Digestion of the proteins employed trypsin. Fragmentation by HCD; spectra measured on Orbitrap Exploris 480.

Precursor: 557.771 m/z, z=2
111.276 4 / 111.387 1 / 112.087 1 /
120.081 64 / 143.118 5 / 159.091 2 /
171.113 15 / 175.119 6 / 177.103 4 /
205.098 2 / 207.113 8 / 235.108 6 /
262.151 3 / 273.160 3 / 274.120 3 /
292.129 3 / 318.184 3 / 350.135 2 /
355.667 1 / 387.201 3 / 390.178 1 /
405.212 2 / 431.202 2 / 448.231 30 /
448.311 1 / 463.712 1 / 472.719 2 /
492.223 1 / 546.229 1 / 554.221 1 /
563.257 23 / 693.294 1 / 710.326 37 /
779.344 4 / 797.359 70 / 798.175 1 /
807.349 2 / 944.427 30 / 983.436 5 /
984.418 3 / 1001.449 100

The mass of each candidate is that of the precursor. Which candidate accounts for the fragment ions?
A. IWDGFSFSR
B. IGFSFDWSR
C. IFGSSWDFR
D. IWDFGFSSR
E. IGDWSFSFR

Option B.

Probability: 99%
Peak identities:
y1	175.12
y2	262.15
y3	448.23
y4	563.26
y5	710.33
y5 2+	355.67
y6	797.36
y7	944.43
y7 2+	472.72
y8	1001.45
b2	171.11
b3	318.18
b4	405.21
y3-NH3	431.20
y4-NH3	546.23
y5-NH3	693.29
y6-H2O	779.34
y6-H2O 2+	390.18
y7-H2O 2+	463.71
y8-H2O	983.44
y8-NH3	984.42
y8-H2O 2+	492.22
b4-H2O	387.20
a2	143.12
internal-GF-CO	177.10
internal-GF	205.10
internal-FS-CO	207.11
internal-FS	235.11
internal-WS	274.12
internal-GFS	292.13
internal-SFD	350.14
Imm-R-NH3	112.09
Imm-F	120.08
Imm-W	159.09